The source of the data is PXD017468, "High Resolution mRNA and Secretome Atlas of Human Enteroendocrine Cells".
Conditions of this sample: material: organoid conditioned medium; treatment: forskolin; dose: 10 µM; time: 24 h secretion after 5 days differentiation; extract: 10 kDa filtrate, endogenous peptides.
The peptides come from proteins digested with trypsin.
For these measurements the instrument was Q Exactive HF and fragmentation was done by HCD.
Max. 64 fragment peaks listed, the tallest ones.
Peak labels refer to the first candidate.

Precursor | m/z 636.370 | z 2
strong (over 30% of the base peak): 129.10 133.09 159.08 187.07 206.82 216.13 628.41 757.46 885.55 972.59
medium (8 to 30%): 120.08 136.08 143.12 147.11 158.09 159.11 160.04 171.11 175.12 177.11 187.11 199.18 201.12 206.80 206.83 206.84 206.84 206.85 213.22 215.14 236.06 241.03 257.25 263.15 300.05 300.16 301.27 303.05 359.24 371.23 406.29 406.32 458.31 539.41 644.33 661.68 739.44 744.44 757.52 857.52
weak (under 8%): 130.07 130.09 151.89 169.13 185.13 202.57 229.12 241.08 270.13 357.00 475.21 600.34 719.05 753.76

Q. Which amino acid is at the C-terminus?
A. R (arginine).

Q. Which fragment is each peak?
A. 158.09 y1-17, 159.08 a2, 175.12 y1, 187.07 b2, 300.16 b3, 359.24 y3, 458.31 y4, 628.41 y6, 644.33 b6, 739.44 y7-18, 757.46 y7, 885.55 y8, 972.59 y9

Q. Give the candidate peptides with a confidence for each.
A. {"DALSKEGIVALR": 0.99}

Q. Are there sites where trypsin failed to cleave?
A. After K5; 1 in total.

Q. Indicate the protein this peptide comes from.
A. T-complex protein 1 subunit zeta (CCT6A, P40227), residues 303 to 314.

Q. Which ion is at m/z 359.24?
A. m/z: 359.24 | Ion: y3 | Description: the last 3 residues (ALR), charge 1+